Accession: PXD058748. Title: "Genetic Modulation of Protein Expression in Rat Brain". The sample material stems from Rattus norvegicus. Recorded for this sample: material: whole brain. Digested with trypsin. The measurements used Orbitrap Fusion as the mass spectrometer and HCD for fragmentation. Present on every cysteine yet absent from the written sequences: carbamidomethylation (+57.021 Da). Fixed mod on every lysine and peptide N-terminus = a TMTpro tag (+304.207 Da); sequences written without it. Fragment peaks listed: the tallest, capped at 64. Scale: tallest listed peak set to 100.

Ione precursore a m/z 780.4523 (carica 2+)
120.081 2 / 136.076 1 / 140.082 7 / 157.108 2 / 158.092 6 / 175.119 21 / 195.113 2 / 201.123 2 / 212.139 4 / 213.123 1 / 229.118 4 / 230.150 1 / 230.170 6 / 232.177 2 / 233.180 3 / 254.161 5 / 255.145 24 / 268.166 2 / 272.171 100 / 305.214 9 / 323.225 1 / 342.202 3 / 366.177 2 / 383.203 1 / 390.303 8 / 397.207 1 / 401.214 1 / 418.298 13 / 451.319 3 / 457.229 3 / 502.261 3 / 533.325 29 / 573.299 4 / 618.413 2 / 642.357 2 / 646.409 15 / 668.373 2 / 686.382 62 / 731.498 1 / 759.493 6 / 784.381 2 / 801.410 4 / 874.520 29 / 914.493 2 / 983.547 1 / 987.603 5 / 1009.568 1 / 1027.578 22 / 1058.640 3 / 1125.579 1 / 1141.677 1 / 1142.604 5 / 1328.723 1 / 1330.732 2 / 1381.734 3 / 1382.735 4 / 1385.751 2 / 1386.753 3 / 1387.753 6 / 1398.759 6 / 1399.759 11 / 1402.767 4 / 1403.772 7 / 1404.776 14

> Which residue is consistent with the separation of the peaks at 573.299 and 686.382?
The residue matching the gap of 113.083 is leucine or isoleucine (L/I), residue mass 113.084.

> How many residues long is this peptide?
11 residues in total.

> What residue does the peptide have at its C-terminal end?
Arginine [R].

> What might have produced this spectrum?
LDLLDLATEPR, high

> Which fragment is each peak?
y1: 175.12
y2: 272.17
y3: 401.21
y4: 502.26
y5: 573.30
y6: 686.38
y7: 801.41
y8: 914.49
y9: 1027.58
y10: 1142.60
b1: 418.30
b2: 533.33
b3: 646.41
b4: 759.49
b5: 874.52
b6: 987.60
b7: 1058.64
y1-H2O: 157.11
y1-NH3: 158.09
y2-H2O: 254.16
y2-NH3: 255.15
y3-H2O: 383.20
y6-H2O: 668.37
y7-NH3: 784.38
y9-H2O: 1009.57
y10-NH3: 1125.58
b8-H2O: 1141.68
a1: 390.30
a3: 618.41
a4: 731.50
DL-CO internal: 201.12
DL internal: 229.12
DLL internal: 342.20
DLLD internal: 457.23
whole tag: 305.21